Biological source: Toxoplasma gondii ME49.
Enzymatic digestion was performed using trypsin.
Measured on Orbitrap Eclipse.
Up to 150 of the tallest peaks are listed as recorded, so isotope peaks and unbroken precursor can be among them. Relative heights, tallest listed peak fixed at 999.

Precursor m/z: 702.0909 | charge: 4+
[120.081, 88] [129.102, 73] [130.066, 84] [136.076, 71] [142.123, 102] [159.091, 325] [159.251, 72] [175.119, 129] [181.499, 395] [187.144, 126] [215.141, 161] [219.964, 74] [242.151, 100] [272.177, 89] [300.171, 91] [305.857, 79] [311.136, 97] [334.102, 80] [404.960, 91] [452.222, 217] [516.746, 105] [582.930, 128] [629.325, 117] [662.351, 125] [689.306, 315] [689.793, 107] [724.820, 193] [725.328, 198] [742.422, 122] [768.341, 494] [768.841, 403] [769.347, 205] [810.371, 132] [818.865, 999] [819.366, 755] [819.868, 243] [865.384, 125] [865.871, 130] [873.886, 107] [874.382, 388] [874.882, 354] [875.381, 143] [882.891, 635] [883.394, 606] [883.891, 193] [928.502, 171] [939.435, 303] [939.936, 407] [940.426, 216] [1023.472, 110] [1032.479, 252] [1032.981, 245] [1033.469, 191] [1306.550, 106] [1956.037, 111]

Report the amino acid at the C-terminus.
That is arginine (R).

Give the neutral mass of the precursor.
Take the m/z, subtract 1.00728, multiply what remains by 4, and you get 2804.334 Da.

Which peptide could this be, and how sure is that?
ITSQQALWLQTSATEDEHRQC(+57.02)FR
Assignment confidence: 99%

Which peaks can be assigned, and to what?
- 818.87: y13^2
- 819.37: y13^2 iso1
- 882.89: y14^2
- 883.39: y14^2 iso1
- 768.34: y12^2
- 939.94: y15^2 iso1
- 768.84: y12^2 iso1
- 874.38: y14-NH3^2
- 874.88: y14-NH3^2 iso1
- 159.09: W immonium
- 689.31: y10^2
- 939.44: y15^2
- 1032.48: y7
- 819.87: y13^2 iso2
- 452.22: y6^2
- 769.35: y12^2 iso2
- 725.33: y11^2 iso1
- 724.82: y11^2
- 883.89: y14^2 iso2
- 928.50: b8
- 215.14: b2
- 875.38: y14-NH3^2 iso2
- 175.12: y1
- 187.14: a2
- 742.42: b7
- 629.33: b6
- 1023.47: y16-H2O^2
- 873.89: y14-H2O^2
- 516.75: y7^2
- 242.15: internal LQ
- 300.17: internal LW
- 272.18: internal LW-CO
- 120.08: F immonium

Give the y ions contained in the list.
y1, y6, y7, y10, y11, y12, y13, y14 and y15.

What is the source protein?
Heat shock protein 75, putative (TGME49_292920, A0A125YFW3), residues 381 to 403.

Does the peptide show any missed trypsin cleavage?
missed=1; after R19.